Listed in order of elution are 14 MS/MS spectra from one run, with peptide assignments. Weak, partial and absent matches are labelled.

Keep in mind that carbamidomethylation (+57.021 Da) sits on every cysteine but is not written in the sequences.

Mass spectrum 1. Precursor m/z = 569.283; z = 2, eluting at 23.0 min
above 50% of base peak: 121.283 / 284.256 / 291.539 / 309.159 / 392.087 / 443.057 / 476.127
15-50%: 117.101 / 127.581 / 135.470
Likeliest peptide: unidentified

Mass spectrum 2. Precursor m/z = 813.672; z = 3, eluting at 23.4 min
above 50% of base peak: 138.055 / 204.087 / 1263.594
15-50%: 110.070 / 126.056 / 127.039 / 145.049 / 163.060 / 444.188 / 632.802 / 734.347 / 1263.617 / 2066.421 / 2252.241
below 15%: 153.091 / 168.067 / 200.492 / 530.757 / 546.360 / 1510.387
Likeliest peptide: not identified

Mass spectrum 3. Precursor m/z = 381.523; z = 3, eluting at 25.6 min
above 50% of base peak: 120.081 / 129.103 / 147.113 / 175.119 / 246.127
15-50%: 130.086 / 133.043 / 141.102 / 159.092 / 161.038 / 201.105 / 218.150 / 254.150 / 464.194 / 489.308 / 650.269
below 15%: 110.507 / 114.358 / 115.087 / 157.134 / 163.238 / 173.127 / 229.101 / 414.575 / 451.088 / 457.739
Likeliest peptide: not identified

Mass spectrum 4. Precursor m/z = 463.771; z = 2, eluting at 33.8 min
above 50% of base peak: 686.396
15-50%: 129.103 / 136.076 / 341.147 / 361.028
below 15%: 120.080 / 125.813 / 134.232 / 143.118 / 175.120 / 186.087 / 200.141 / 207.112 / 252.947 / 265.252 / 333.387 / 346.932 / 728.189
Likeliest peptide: unassigned

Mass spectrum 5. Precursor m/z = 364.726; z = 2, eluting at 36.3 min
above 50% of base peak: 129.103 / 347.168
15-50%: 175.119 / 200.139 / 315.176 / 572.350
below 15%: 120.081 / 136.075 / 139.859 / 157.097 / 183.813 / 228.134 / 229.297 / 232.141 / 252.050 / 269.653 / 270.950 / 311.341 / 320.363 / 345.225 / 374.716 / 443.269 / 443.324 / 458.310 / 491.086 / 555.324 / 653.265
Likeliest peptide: GVNLLGR - fairly confident
Formula: C31H57N11O9; Bond coverage: 5 of 6; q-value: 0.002; Order taken from the database: G1-V2
Fragment ions: a2 129.10, y5 572.35, int NL-CO 200.14, y1 175.12, y2 232.14, y4 458.31, y3 345.23, y5-NH3 555.32, int NL 228.13, b2 157.10

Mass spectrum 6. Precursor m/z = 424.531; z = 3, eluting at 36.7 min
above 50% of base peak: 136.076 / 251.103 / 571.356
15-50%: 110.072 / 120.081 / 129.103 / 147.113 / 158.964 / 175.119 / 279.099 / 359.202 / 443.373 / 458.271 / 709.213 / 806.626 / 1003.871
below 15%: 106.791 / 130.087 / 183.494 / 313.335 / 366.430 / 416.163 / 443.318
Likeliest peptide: no confident match

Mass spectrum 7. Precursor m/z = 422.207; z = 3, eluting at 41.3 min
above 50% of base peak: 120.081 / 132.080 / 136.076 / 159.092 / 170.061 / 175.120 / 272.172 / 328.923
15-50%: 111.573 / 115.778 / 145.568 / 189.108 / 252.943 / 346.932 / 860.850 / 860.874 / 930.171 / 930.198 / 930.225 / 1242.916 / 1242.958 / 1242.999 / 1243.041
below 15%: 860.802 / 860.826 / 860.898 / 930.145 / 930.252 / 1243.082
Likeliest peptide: none found

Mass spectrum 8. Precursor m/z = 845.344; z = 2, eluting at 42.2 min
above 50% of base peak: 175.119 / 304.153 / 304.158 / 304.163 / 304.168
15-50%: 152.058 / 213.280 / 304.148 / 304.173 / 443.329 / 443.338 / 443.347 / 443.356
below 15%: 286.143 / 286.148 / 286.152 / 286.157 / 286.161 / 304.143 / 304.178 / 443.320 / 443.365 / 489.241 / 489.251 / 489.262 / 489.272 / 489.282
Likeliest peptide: no confident match

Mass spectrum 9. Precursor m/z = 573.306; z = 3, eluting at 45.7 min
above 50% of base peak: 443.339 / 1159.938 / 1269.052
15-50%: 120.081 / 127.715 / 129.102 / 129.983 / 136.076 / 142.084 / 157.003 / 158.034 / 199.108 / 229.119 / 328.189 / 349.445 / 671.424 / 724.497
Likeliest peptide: no reliable match

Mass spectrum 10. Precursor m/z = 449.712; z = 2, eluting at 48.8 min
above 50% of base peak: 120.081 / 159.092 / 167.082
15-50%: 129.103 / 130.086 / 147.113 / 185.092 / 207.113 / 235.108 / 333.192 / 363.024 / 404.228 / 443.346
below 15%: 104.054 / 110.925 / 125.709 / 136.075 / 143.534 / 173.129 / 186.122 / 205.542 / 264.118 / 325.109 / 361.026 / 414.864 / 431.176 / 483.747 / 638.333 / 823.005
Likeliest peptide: EMSFAWK - leaning
Fragment ions: immonium F 120.08, immonium W 159.09, y1 147.11, y2 333.19, y1-NH3 130.09, int SF 235.11, y1-H2O 129.10, int SF-CO 207.11, y3 404.23, immonium M 104.05, y5 638.33

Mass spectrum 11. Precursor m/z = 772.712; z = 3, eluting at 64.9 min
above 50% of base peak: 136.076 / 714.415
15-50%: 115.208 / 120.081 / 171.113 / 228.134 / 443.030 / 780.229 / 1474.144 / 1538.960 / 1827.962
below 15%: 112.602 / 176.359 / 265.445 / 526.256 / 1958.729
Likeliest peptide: none found

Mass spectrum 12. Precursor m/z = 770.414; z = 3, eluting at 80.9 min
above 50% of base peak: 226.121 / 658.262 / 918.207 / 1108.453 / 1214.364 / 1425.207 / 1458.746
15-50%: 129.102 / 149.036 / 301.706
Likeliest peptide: unassigned

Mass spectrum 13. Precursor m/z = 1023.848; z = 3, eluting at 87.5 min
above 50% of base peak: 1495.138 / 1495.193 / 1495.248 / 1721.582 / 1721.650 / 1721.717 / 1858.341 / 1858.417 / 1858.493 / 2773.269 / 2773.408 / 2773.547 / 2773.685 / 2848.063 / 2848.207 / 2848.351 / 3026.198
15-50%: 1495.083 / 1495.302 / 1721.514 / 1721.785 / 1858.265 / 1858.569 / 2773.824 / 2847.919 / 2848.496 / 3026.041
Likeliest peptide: no peptide assigned

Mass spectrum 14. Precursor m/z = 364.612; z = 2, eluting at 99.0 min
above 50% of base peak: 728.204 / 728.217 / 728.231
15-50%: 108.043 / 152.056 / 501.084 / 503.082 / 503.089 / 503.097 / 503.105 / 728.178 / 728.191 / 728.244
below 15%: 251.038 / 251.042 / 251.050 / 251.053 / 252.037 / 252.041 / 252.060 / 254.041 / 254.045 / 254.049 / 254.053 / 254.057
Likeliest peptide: unidentified

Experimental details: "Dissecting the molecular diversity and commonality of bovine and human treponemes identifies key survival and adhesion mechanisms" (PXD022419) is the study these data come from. The sample: material: cell pellet. The digestion used trypsin. Instrument | Q Exactive.